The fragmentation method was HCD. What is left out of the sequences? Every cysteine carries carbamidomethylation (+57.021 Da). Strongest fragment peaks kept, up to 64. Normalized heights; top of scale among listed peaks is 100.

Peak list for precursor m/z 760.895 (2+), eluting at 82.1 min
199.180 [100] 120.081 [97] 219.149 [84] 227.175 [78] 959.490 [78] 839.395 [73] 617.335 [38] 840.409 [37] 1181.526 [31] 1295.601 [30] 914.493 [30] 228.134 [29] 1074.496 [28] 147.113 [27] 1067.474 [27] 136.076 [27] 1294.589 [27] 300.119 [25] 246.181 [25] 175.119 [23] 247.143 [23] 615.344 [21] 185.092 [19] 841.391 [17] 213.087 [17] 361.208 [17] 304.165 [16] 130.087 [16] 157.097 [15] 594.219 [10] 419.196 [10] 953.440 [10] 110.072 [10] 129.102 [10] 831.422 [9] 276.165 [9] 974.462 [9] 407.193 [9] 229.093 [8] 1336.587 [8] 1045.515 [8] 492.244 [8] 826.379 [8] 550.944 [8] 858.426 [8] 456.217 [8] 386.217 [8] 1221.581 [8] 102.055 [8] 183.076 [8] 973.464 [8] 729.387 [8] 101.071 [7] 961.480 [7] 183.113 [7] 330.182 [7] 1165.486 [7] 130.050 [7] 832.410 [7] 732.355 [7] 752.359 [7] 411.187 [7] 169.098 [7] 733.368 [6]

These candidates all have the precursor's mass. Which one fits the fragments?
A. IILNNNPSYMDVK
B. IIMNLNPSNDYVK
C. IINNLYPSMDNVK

A
For the b and y ions, the match counts are 9 for A, 4 for B and 5 for C.

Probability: 99%
Peak annotations:
129.102 → y1-H2O+
130.087 → y1-NH3+
136.076 → imm Y
147.113 → y1+
199.180 → a2+
227.175 → b2+
246.181 → y2+
361.208 → y3+
456.217 → internal LNNN
492.244 → y4+
594.219 → internal PSYMD
839.395 → y7+
953.440 → y8+
1067.474 → y9+
1181.526 → y10+